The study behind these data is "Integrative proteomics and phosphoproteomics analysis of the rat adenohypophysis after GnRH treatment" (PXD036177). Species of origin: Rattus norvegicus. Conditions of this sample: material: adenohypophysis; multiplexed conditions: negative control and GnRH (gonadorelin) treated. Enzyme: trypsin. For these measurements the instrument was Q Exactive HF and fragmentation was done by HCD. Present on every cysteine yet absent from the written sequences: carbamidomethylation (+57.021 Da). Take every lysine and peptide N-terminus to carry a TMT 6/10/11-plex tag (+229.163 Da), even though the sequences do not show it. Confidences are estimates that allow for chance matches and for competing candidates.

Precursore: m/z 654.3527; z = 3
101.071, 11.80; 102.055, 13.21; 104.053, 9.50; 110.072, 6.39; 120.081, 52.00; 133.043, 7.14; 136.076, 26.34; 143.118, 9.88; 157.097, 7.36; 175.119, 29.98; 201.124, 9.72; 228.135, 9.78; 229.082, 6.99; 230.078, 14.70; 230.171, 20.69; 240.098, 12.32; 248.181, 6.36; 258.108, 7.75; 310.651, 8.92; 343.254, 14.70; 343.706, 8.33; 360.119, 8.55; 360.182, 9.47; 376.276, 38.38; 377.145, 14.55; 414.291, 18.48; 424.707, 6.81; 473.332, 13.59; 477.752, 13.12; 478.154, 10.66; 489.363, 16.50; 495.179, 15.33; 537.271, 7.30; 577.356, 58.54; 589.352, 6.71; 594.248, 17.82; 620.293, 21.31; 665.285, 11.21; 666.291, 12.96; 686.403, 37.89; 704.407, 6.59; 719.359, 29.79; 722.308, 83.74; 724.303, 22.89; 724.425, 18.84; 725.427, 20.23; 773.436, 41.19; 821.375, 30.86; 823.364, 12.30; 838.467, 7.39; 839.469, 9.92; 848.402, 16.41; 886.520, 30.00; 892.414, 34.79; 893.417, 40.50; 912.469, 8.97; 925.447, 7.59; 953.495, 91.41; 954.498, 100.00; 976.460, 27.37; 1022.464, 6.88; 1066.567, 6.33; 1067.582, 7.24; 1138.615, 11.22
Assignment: M[Oxidation]NEVEQVLSPGMLLR - 0.99
Mods: oxidation on M1; Chemical formula: C81[13C]4H146N21[15N]O26S2; Monoisotopic mass: 1960.0325 Da; Error: +1.9 ppm; Matched intensity: 24%; Bond coverage: 9 of 14; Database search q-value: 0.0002; Precursor neutral mass: 1960.036 Da; Order not fixed by the main ion series: M1-E3, G11-L14
Fragment ions:
101.071, 11.80 = immonium Q; 102.055, 13.21 = immonium E; 104.053, 9.50 = immonium M; 110.072, 6.39 = n/a; 120.081, 52.00 = n/a; 133.043, 7.14 = n/a; 136.076, 26.34 = n/a; 143.118, 9.88 = n/a; 157.097, 7.36 = n/a; 175.119, 29.98 = y(1); 201.124, 9.72 = n/a; 228.135, 9.78 = n/a; 229.082, 6.99 = n/a; 230.078, 14.70 = n/a; 230.171, 20.69 = intact tag; 240.098, 12.32 = n/a; 248.181, 6.36 = n/a; 258.108, 7.75 = n/a; 310.651, 8.92 = n/a; 343.254, 14.70 = n/a; 343.706, 8.33 = y(6)++; 360.119, 8.55 = n/a; 360.182, 9.47 = n/a; 376.276, 38.38 = n/a; 377.145, 14.55 = n/a; 414.291, 18.48 = n/a; 424.707, 6.81 = n/a; 473.332, 13.59 = n/a; 477.752, 13.12 = n/a; 478.154, 10.66 = n/a; 489.363, 16.50 = n/a; 495.179, 15.33 = n/a; 537.271, 7.30 = n/a; 577.356, 58.54 = n/a; 589.352, 6.71 = y(5); 594.248, 17.82 = n/a; 620.293, 21.31 = b(3); 665.285, 11.21 = n/a; 666.291, 12.96 = n/a; 686.403, 37.89 = y(6); 704.407, 6.59 = n/a; 719.359, 29.79 = b(4); 722.308, 83.74 = n/a; 724.303, 22.89 = n/a; 724.425, 18.84 = n/a; 725.427, 20.23 = n/a; 773.436, 41.19 = y(7); 821.375, 30.86 = n/a; 823.364, 12.30 = n/a; 838.467, 7.39 = n/a; 839.469, 9.92 = n/a; 848.402, 16.41 = b(5); 886.520, 30.00 = y(8); 892.414, 34.79 = n/a; 893.417, 40.50 = n/a; 912.469, 8.97 = b(6)-CH4SO; 925.447, 7.59 = n/a; 953.495, 91.41 = n/a; 954.498, 100.00 = n/a; 976.460, 27.37 = b(6); 1022.464, 6.88 = n/a; 1066.567, 6.33 = n/a; 1067.582, 7.24 = n/a; 1138.615, 11.22 = n/a